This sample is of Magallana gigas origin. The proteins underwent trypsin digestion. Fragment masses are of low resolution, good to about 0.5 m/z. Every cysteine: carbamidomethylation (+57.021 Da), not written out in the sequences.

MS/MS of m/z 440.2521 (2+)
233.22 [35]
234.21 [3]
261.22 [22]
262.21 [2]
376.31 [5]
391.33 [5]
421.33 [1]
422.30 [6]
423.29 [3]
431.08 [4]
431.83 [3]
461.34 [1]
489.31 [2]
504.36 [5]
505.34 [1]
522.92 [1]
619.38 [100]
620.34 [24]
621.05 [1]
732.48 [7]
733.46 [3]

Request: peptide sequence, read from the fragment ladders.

Given a precursor m/z of 440.2521 and a charge of 2+, the neutral mass equals 878.490 Da.

y ions, from the C-terminus, starting at water plus a proton (19.018):
y 391.33: +372.31 = a gap consistent with W + W
y 504.36: +113.03 = L/I
y 619.38: +115.02 = D
y 732.48: +113.10 = L/I
How far from the last y ion to MH+? 147.02 = F

b series from the N-terminal end, starting value H+ (1.007):
b2 261.22: +260.21 = a gap that fits E + M, or F + L/I, or L/I + M(+15.99), or P + Y (order open)
b3 376.31: +115.09 = D
b4 489.31: +113.00 = L/I
b6 733.46: +244.15 = a gap that fits D + E, or F + P, or L/I + M, or M(+15.99) + P (order open)
Gap between the last b ion and the whole peptide (MH+, less water): 128.03 = K/Q

Combined: FLDL<244.15>(K/Q). These steps give only the mass of each gap. Mass does not tell L from I, so L stands for either.

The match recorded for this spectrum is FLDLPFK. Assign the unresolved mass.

244.15: PF, 244.121 by calculation
Its calculated mass is 878.490 Da, and the precursor gives 878.490.

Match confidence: firm
Fragment matches: 233.22: a2, 261.22: b2, 376.31: b3, 391.33: y3, 489.31: b4, 504.36: y4, 505.34: y4 13C, 619.38: y5, 620.34: y5 13C, 732.48: y6, 733.46: b6